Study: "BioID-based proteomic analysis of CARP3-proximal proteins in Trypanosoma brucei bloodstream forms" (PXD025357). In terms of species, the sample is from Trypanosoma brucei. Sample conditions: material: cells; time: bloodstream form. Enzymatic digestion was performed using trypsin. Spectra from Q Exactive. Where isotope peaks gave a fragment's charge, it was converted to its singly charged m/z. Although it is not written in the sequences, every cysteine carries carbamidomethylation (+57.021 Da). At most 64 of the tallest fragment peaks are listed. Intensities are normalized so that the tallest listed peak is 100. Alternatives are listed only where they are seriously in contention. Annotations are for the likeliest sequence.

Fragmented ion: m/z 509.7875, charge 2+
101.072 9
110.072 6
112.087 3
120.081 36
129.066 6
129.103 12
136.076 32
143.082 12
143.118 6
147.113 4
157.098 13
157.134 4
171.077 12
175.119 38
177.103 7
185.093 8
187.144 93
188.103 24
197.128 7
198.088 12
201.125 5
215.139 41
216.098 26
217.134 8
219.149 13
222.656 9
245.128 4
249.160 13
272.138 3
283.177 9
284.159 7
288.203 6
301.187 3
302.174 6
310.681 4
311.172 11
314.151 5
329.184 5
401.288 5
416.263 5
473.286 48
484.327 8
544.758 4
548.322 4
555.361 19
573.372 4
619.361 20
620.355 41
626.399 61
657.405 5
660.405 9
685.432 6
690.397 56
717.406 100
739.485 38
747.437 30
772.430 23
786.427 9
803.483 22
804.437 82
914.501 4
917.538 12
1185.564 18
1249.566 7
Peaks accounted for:
  175.119 y1 +R
  416.263 y4 +AVA
  473.286 y5 +G
  620.355 y6 +F
  310.681 y6++
  717.406 y7 +P
  804.437 y8 +S
  215.139 b2 +TL
  302.174 b3 +S
  786.427 y8-H2O
  197.128 b2-H2O
  284.159 b3-H2O
  187.144 a2
  101.072 int GA-CO
  129.066 int GA
  157.098 int SP-CO
  185.093 int SP
  201.125 int LS
  217.134 int PF-CO
  245.128 int PF
  112.087 imm(R-NH3)
  120.081 imm(F)
Rank 1: TLSPFGAVAR
Probability correct: 99%
Modified residues: none
Elemental formula: C46H75N13O13
Calculated mass: 1017.5607 Da
Precursor error: -0.3 ppm
Backbone bonds with an ion: 6 of 9
Measured neutral mass: 1017.560 Da
Order not shown by the fragments: T1-L2, A7-A9